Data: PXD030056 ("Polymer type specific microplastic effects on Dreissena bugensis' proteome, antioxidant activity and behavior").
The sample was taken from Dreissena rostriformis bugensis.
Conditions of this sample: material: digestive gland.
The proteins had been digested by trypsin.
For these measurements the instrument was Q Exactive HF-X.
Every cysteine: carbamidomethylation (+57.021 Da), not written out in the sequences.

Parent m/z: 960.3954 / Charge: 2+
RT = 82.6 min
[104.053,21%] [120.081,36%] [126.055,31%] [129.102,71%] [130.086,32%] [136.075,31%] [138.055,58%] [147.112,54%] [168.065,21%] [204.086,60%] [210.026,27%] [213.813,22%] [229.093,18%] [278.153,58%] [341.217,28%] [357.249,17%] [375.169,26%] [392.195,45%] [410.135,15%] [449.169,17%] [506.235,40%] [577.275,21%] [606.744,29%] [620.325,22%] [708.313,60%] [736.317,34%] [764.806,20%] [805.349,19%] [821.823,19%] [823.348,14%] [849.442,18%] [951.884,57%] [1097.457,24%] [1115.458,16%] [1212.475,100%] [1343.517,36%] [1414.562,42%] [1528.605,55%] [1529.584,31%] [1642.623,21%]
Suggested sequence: FGEDAERYEDMANNMK
P(correct): 0.99
Also possible: none found
Precursor mass error: -3.3 ppm; Backbone bonds with an ion: 9 of 15; Protein: 14-3-3 domain-containing protein (DPMN_086258, A0A9D3YH81); Location: 13-28; Precursor neutral mass: 1918.776 Da
Fragment annotation: 104.05 = imm M; 120.08 = imm F; 129.10 = y1-H2O; 130.09 = y1-NH3; 136.08 = imm Y; 147.11 = y1; 229.09 = internal NN; 278.15 = y2; 375.17 = y3-NH3; 392.20 = y3; 449.17 = b4; 506.24 = y4; 577.28 = y5; 606.74 = b10^2+; 708.31 = y6; 736.32 = y12^2+; 764.81 = b13^2+; 805.35 = b7; 821.82 = b14^2+; 823.35 = y7; 951.88 = precursor-NH3^2+; 1097.46 = b9; 1115.46 = y9; 1212.48 = b10; 1343.52 = b11; 1414.56 = b12; 1528.61 = b13; 1642.62 = b14